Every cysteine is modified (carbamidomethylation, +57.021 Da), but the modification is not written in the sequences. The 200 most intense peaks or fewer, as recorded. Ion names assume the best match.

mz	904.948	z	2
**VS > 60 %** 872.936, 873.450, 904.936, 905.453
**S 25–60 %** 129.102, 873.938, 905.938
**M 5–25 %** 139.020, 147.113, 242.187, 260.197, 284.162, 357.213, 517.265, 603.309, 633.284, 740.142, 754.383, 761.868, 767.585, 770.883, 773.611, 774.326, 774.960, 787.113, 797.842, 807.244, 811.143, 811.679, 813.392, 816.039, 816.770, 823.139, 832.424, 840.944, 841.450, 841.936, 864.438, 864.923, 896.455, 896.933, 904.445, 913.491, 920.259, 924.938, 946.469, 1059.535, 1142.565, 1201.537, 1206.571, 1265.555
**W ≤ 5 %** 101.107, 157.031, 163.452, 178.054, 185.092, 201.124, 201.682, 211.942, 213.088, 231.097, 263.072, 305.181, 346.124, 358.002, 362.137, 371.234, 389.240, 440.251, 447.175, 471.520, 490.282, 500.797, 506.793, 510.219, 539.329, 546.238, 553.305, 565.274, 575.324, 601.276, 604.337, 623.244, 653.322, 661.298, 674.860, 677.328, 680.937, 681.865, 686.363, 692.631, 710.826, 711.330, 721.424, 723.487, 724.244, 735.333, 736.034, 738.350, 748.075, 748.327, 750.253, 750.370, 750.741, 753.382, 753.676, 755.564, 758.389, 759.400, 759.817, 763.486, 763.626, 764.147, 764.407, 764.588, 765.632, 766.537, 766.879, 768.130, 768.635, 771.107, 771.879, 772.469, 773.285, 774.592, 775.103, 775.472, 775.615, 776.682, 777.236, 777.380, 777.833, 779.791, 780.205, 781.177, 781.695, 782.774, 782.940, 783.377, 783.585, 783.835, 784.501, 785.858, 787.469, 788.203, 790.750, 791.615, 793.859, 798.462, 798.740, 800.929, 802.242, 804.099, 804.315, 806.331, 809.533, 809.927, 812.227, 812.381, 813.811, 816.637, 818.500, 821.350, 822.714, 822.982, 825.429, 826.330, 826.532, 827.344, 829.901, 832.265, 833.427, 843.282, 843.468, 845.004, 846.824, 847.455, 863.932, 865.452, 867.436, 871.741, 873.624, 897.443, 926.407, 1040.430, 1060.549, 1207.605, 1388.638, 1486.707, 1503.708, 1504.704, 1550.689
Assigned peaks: 147.113 (y_1); 260.197 (y_2); 389.240 (y_3); 490.282 (y_4); 604.337 (y_5); 832.424 (y_7); 946.469 (y_8); 1059.535 (y_9); 1206.571 (y_10); 653.322 (y_11^2); 242.187 (b_2); 357.213 (b_3); 603.309 (b_5); 710.826 (b_12^2); 129.102 (y_1-H2O); 371.234 (y_3-H2O); 1503.708 (y_13-CH4SO); 1550.689 (y_13-NH3); 440.251 (b_4-CH4SO); 101.107 (a_1); 575.324 (a_5); 711.330 (b_12^2 M+1); 833.427 (y_7 M+1); 1504.704 (y_13-CH4SO M+1)
Candidate peptides:
- KIDM(ox)VM(ox)INNNNTELK (0.99)
Mods: oxidation on M4 and oxidation on M6
Chemical formula: C74H129N21O27S2
Theoretical neutral mass: 1807.8808 Da
Share of listed intensity explained: 14%
Protein: Oligopeptide-binding protein OppA (oppA, P24141)
Residues: 247-261
Taxon: Bacillus subtilis
Precursor neutral mass: 1807.881 Da
Stretches of unproven order: K1-I2
Probable second peptide in the scan: VTTEDPQNDFM(ox)PDTGK (2+, m/z 905.89): 201.124 (b_2); 305.181 (y_3); 517.265 (y_5); 546.238 (b_5); 1040.430 (y_9)

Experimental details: Organism(s): Bacillus subtilis. Recorded for this sample: strain: NCIB3610. Protease for the digest: trypsin. The measurements were made on Q Exactive.